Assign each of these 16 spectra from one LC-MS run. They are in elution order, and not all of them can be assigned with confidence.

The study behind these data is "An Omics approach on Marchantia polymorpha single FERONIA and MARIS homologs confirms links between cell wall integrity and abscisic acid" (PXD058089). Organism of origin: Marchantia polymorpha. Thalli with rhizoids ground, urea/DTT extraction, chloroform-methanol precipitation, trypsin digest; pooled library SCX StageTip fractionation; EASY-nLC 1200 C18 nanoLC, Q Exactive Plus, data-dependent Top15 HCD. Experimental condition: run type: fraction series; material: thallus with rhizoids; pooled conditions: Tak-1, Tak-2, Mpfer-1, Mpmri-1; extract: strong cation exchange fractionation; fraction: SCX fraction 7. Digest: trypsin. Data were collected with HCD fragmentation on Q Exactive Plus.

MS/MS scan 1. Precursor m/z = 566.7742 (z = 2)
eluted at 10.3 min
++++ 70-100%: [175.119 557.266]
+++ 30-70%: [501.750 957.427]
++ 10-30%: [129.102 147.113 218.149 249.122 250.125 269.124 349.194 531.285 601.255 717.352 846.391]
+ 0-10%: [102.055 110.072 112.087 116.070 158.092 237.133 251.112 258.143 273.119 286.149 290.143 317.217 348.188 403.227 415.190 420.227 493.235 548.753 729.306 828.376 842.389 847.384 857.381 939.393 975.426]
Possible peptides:
1. EREGEQIDR picked at isotope +1 - 0.99
Share of listed intensity explained: 75%
Protein's organism: Marchantia polymorpha
Precursor neutral mass: 1131.534 Da (M+1 peak)
Assignments: y1 at 175.119, y2 at 290.143, y3 at 403.227, y4 at 531.285, y6 at 717.352, y7 at 846.391, y8²⁺ at 501.750, b2 at 286.149, b3 at 415.190, b5 at 601.255, b6 at 729.306, b7 at 842.389, b8 at 957.427, y1-NH3 at 158.092, y2-NH3 at 273.119, y7-H2O at 828.376, y8-NH3²⁺ at 493.235, b2-NH3 at 269.124, b8-H2O at 939.393, a1 at 102.055, prec-H2O²⁺ at 557.266, Imm-R-NH3 at 112.087

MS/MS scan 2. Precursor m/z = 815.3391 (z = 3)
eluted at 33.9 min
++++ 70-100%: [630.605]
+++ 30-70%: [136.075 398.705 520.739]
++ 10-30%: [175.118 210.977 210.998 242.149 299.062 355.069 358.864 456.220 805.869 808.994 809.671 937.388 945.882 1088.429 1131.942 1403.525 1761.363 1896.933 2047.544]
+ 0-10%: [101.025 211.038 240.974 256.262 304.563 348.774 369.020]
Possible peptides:
1. YSSTDGGYGDREDEDRYGASSR picked at isotope +1 - 0.60
2. other - 0.40
Precursor neutral mass: 2442.995 Da (M+1 peak)
Assignments: y1 at 175.118, y7²⁺ at 398.705, y8²⁺ at 456.220, y9²⁺ at 520.739, b13 at 1403.525, y20-NH3²⁺ at 1088.429, y21-NH3²⁺ at 1131.942, prec-H2O³⁺ at 808.994, Imm-Y at 136.075

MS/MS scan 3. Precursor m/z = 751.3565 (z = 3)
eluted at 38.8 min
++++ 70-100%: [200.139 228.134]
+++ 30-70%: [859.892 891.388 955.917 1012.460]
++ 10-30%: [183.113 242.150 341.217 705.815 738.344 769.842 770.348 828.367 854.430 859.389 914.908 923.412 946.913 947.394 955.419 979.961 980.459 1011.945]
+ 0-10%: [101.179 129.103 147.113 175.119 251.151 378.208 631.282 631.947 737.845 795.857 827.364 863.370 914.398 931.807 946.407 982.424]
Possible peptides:
1. NIIQGADQGSM[Oxidation]ERPSTAESSR picked at isotope +2 - 0.85
2. other - 0.15
Share of listed intensity explained: 66%
Protein's organism: Marchantia polymorpha
Precursor neutral mass: 2251.048 Da (M+2 peak)
Assignments: y1 at 175.119, y13²⁺ at 705.815, y14²⁺ at 769.842, y15²⁺ at 827.364, y17²⁺ at 891.388, y18²⁺ at 955.419, b2 at 228.134, b3 at 341.217, y14-CH4SO²⁺ at 737.845, y17-CH4SO²⁺ at 859.389, y18-H2O²⁺ at 946.407, y18-NH3²⁺ at 946.913, a2 at 200.139, internal IQ at 242.150, y14-CH4SO²⁺ M+1 at 738.344, y14²⁺ M+1 at 770.348, y17-CH4SO²⁺ M+1 at 859.892, y18²⁺ M+1 at 955.917

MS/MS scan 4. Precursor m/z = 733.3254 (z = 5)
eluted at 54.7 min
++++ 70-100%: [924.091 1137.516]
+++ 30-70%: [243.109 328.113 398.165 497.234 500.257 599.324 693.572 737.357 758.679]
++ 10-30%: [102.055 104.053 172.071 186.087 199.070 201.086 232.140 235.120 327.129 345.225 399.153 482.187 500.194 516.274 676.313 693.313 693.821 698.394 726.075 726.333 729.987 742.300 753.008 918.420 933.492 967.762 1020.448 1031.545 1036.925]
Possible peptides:
1. ESEATGNAMPDNAVPHGEENHPSSGFDGQVVSHTR picked at isotope +2 - 0.60
2. ESEATGNAMPDN[Deamidated]AVPHGEENHPSSGFDGQVVSHTR picked at isotope +1 - 0.25
3. other - 0.15
Deamidation and a 13C precursor both add about 1 Da.
Precursor neutral mass: 3661.591 Da (M+2 peak)
Assignments (first sequence): y4 at 500.257, y5 at 599.324, y6 at 698.394, y14²⁺ at 737.357, y20³⁺ at 726.333, y21²⁺ at 1137.516, y21³⁺ at 758.679, y26³⁺ at 924.091, y27³⁺ at 967.762, y17-H2O²⁺ at 918.420, b2-H2O at 199.070, b3-H2O at 328.113, b4-H2O at 399.153, b5-H2O at 500.194, b8-H2O at 742.300, a1 at 102.055, internal GN at 172.071, internal NA at 186.087, internal EA at 201.086, internal PH at 235.120, internal GNA at 243.109, internal PDN at 327.129, internal PDNA at 398.165, internal PDNAV at 497.234, Imm-M at 104.053

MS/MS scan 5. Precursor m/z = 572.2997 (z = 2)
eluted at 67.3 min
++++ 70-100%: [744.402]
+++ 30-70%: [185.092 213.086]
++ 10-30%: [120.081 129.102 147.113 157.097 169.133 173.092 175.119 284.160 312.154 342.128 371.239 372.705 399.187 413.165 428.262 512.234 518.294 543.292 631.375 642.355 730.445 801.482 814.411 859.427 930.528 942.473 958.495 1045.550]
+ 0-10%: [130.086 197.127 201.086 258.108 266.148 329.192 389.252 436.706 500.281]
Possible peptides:
1. SPVDPFEPVR picked at isotope +1 - 0.99
Share of listed intensity explained: 54%
Precursor neutral mass: 1142.585 Da (M+1 peak)
Assignments: y1 at 175.119, y3 at 371.239, y4 at 500.281, y6 at 744.402, y6²⁺ at 372.705, y7 at 859.427, y8 at 958.495, b2 at 185.092, b3 at 284.160, b4 at 399.187, b3-H2O at 266.148, a2 at 157.097, internal PV-CO at 169.133, internal PV at 197.127, internal DP at 213.086, internal PVD at 312.154, Imm-F at 120.081

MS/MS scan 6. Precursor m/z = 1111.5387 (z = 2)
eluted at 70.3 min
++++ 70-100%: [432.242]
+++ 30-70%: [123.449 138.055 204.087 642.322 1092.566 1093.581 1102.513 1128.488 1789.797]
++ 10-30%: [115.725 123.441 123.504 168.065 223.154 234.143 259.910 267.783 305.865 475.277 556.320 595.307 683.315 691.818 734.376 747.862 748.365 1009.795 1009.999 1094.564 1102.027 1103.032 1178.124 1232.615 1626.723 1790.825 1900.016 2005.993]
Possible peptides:
1. RIGEADNEQDPVGLMYPTSK picked at isotope +2 - 0.90
Share of listed intensity explained: 34%
Precursor neutral mass: 2221.063 Da (M+2 peak)
Assignments: y2 at 234.143, y4 at 432.242, y5 at 595.307, y10 at 1092.566, b6 at 642.322, b10 at 1128.488, b14²⁺ at 747.862, prec-NH3²⁺ at 1102.027, b14²⁺ M+1 at 748.365

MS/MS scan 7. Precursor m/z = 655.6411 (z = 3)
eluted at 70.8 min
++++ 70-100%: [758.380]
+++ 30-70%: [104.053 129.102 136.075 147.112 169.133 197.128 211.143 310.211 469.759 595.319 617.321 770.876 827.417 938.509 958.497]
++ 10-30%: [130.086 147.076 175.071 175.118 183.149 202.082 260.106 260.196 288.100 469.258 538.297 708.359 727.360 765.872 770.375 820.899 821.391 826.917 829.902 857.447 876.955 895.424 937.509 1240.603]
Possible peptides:
1. SSMQDDVDKTVYGTYVR picked at isotope +1 - 0.99
Share of listed intensity explained: 45%
Precursor neutral mass: 1963.901 Da (M+1 peak)
Assignments: y1 at 175.118, y4 at 538.297, y5 at 595.319, y6 at 758.380, y7 at 857.447, y8 at 958.497, y12²⁺ at 708.359, y13²⁺ at 765.872, y14²⁺ at 829.902, y15²⁺ at 895.424, b2 at 175.071, y14-H2O²⁺ at 820.899, y14-NH3²⁺ at 821.391, b3-H2O at 288.100, a2 at 147.076, internal MQ at 260.106, Imm-M at 104.053, Imm-Y at 136.075

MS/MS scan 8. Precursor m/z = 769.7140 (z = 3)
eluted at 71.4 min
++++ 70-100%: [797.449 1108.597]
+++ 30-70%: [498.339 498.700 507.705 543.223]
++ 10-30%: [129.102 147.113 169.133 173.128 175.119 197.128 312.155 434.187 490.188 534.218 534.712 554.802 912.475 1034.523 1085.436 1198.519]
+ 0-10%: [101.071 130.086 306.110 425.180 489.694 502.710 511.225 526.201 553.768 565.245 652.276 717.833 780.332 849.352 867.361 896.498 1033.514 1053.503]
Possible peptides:
1. NGQHQSQSM[Oxidation]AIPVDPSDPLLR picked at isotope +1 - 0.99
Share of listed intensity explained: 80%
Protein's organism: Marchantia polymorpha
Precursor neutral mass: 2306.120 Da (M+1 peak)
Assignments: y1 at 175.119, y4 at 498.339, y7 at 797.449, y8 at 912.475, y10 at 1108.597, y10²⁺ at 554.802, b5 at 565.245, b6 at 652.276, b7 at 780.332, b8 at 867.361, b8²⁺ at 434.187, b9²⁺ at 507.705, b10 at 1085.436, b10²⁺ at 543.223, b11 at 1198.519, b8-H2O at 849.352, b8-H2O²⁺ at 425.180, b9-H2O²⁺ at 498.700, b10-H2O²⁺ at 534.218, b10-NH3²⁺ at 534.712, internal PV-CO at 169.133, internal PV at 197.128, internal SM[Oxidation]A at 306.110, internal PVD at 312.155, Imm-Q at 101.071

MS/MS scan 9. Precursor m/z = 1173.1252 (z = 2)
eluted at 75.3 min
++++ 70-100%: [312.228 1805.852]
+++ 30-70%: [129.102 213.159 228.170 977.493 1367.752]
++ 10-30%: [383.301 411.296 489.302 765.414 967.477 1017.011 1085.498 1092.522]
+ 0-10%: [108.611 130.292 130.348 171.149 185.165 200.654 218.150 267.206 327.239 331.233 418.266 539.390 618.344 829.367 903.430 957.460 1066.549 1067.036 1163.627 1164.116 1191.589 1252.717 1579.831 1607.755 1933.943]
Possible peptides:
1. VLVVKPTSSNQVDPDFEASLAK picked at isotope +1 - 0.99
Share of listed intensity explained: 90%
Protein's organism: Marchantia polymorpha
Precursor neutral mass: 2344.236 Da (M+1 peak)
Assignments: y2 at 218.150, y3 at 331.233, y4 at 418.266, y5 at 489.302, y6 at 618.344, y7 at 765.414, y9 at 977.493, y10 at 1092.522, y11 at 1191.589, y15 at 1607.755, y17 at 1805.852, y17²⁺ at 903.430, y18 at 1933.943, y18²⁺ at 967.477, y19²⁺ at 1017.011, y20²⁺ at 1066.549, b2 at 213.159, b3 at 312.228, b4 at 411.296, b5 at 539.390, b12 at 1252.717, b13 at 1367.752, b15 at 1579.831, y1-H2O at 129.102, a2 at 185.165, a4 at 383.301, prec-NH3²⁺ at 1164.116, internal VK at 228.170, internal VVK at 327.239

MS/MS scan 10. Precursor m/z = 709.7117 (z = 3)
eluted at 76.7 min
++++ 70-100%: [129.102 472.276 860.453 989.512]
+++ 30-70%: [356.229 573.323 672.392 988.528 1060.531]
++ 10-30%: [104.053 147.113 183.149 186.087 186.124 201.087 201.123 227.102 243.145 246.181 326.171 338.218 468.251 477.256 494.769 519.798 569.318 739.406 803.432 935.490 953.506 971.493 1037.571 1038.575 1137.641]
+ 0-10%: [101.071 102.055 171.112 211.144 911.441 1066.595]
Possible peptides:
1. GGKIPLDQGSLAEGMVTPEVK picked at isotope +1 - 0.99
Share of listed intensity explained: 77%
Protein's organism: Marchantia polymorpha
Precursor neutral mass: 2126.113 Da (M+1 peak)
Assignments: y1 at 147.113, y2 at 246.181, y4 at 472.276, y5 at 573.323, y6 at 672.392, y7 at 803.432, y8 at 860.453, y10 at 1060.531, b3 at 243.145, b4 at 356.229, b10 at 953.506, b10²⁺ at 477.256, b11 at 1066.595, b12²⁺ at 569.318, y1-H2O at 129.102, y9-H2O at 971.493, b4-H2O at 338.218, b10-H2O at 935.490, b10-H2O²⁺ at 468.251, internal IP-CO at 183.149, internal QG at 186.087, internal GK at 186.124, internal AE at 201.087, internal SL at 201.123, internal IP at 211.144, internal PE at 227.102, internal PLD at 326.171, Imm-Q at 101.071, Imm-E at 102.055, Imm-M at 104.053

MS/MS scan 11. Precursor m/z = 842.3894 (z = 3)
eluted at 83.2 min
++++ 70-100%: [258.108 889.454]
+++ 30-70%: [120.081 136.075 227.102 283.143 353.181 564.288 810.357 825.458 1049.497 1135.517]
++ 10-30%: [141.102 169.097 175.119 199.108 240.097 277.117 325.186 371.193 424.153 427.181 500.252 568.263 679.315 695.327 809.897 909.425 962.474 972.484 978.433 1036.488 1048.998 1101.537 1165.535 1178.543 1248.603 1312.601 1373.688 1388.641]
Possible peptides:
1. APEEPTRPFFTDPEVMDGGFGAR picked at isotope +2 - 0.90
Share of listed intensity explained: 35%
Precursor neutral mass: 2524.146 Da (M+2 peak)
Assignments: y1 at 175.119, y6 at 564.288, y7 at 679.315, y8 at 810.357, y9 at 909.425, y11 at 1135.517, y11²⁺ at 568.263, y19²⁺ at 1048.998, b2 at 169.097, b4 at 427.181, b12 at 1388.641, a2 at 141.102, Imm-F at 120.081, y19²⁺ M+1 at 1049.497

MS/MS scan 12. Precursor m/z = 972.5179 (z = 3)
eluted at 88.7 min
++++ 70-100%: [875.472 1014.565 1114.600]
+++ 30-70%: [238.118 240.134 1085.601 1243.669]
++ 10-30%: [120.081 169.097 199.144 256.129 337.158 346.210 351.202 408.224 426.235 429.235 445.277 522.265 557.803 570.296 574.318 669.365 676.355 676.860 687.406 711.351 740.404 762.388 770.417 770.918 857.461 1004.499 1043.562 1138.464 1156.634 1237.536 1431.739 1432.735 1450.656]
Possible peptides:
1. HAGAPVAGTIPAAPASLGMSAAPMVLEVAQK picked at isotope +2 - 0.99
Share of listed intensity explained: 87%
Protein's organism: Marchantia polymorpha
Precursor neutral mass: 2914.532 Da (M+2 peak)
Assignments: y3 at 346.210, y4 at 445.277, y5 at 574.318, y6 at 687.406, y9 at 1014.565, y10 at 1085.601, y11 at 1156.634, y12 at 1243.669, y14 at 1431.739, b4 at 337.158, b9 at 762.388, b10 at 875.472, b12 at 1043.562, b13 at 1114.600, b13²⁺ at 557.803, b18²⁺ at 770.417, b10-H2O at 857.461, b10-H2O²⁺ at 429.235, b16-H2O²⁺ at 676.355, internal AP at 169.097, internal PAS-H2O at 238.118, internal PAA at 240.134, internal PAS at 256.129, internal PAAPA at 408.224, internal PVAGT at 426.235, internal PMVLE at 570.296, internal PMVLEV at 669.365, b16-H2O²⁺ M+1 at 676.860, b18²⁺ M+1 at 770.918, y14 M+1 at 1432.735

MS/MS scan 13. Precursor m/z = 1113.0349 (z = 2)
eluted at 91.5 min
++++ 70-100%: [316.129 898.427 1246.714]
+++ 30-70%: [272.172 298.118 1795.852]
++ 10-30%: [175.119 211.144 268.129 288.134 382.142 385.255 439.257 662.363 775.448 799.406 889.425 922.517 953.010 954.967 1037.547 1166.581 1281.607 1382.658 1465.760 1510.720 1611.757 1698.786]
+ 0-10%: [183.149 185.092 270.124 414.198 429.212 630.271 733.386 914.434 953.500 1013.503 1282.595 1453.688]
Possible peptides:
1. EWIPSTGATDEDFINYIPR picked at isotope +1 - 0.99
Share of listed intensity explained: 74%
Protein's organism: Marchantia polymorpha
Precursor neutral mass: 2224.055 Da (M+1 peak)
Assignments: y1 at 175.119, y2 at 272.172, y3 at 385.255, y5 at 662.363, y6 at 775.448, y7 at 922.517, y8 at 1037.547, y9 at 1166.581, y10 at 1281.607, y11 at 1382.658, y12 at 1453.688, y13 at 1510.720, y14 at 1611.757, y15 at 1698.786, y16 at 1795.852, y16²⁺ at 898.427, y17²⁺ at 954.967, b2 at 316.129, b3 at 429.212, y16-H2O²⁺ at 889.425, b2-H2O at 298.118, a2 at 288.134, internal IP-CO at 183.149, internal PS at 185.092, internal IP at 211.144, internal PSTGA at 414.198

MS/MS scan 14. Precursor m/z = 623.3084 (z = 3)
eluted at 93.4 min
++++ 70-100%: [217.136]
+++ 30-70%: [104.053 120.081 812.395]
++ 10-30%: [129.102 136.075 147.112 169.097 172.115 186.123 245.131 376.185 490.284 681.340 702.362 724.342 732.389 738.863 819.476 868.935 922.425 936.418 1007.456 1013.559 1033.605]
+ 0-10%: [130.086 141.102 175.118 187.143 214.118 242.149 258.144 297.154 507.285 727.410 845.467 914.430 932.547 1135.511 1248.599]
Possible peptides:
1. MLFDILQAPDPDTLEK and a sodium ion in place of a proton (+21.982 Da), position not fixed by the fragments - 0.90
Protein's organism: Marchantia polymorpha
Precursor neutral mass: 1866.903 Da
Assignments: y1 at 147.112, y4 at 490.284, y6 at 702.362, y8 at 936.418, y9 at 1007.456, y10 at 1135.511, y11 at 1248.599, y12²⁺ at 681.340, y13²⁺ at 738.863, y14²⁺ at 812.395, y15²⁺ at 868.935, b2 at 245.131, y1-H2O at 129.102, y1-NH3 at 130.086, y2-H2O at 258.144, a2 at 217.136, internal AP-CO at 141.102, internal AP at 169.097, internal LQ at 242.149, internal QAP at 297.154, internal LFD at 376.185, Imm-M at 104.053, Imm-F at 120.081

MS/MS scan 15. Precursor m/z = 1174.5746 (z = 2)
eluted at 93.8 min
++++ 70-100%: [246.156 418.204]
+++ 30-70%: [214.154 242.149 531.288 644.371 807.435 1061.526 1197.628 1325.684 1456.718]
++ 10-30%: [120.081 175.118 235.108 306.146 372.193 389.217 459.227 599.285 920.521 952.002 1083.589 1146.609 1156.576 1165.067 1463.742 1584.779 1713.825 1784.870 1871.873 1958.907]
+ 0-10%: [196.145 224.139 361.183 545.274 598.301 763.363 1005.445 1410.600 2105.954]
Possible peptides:
1. QIFSSAEQMQNYIYLIGDAR picked at isotope +1 - 0.99
Share of listed intensity explained: 86%
Protein's organism: Marchantia polymorpha
Precursor neutral mass: 2347.135 Da (M+1 peak)
Assignments: y1 at 175.118, y2 at 246.156, y3 at 361.183, y4 at 418.204, y5 at 531.288, y6 at 644.371, y7 at 807.435, y8 at 920.521, y9 at 1083.589, y10 at 1197.628, y11 at 1325.684, y12 at 1456.718, y13 at 1584.779, y14 at 1713.825, y15 at 1784.870, y16 at 1871.873, y17 at 1958.907, b2 at 242.149, b3 at 389.217, b7 at 763.363, b2-H2O at 224.139, b3-NH3 at 372.193, b4-NH3 at 459.227, b5-H2O at 545.274, b9-NH3 at 1005.445, b12-NH3 at 1410.600, a2 at 214.154, prec-H2O²⁺ at 1165.067, internal FS at 235.108, Imm-F at 120.081

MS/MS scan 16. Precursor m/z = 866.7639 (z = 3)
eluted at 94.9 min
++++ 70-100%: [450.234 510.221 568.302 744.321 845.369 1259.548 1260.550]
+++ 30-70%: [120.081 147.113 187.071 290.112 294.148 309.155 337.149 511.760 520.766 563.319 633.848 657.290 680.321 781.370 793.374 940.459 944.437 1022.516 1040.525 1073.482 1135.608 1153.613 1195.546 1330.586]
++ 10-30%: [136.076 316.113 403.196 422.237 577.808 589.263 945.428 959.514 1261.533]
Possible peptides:
1. QPGAILTEETLLAGEEVTSFSEM[Oxidation]K picked at isotope +2 - 0.99
Share of listed intensity explained: 68%
Protein's organism: Marchantia polymorpha
Precursor neutral mass: 2597.270 Da (M+2 peak)
Assignments: y1 at 147.113, y2 at 294.148, y4 at 510.221, y5 at 657.290, y6 at 744.321, y7 at 845.369, y8 at 944.437, y9 at 1073.482, y11 at 1259.548, y12 at 1330.586, b10 at 1040.525, b11 at 1153.613, y6-CH4SO at 680.321, y7-CH4SO at 781.370, y11-CH4SO at 1195.546, b4-NH3 at 337.149, b5-NH3 at 450.234, b6-NH3 at 563.319, b10-H2O at 1022.516, b11-H2O at 1135.608, internal GE at 187.071, internal GEE at 316.113, Imm-F at 120.081, y11 M+1 at 1260.550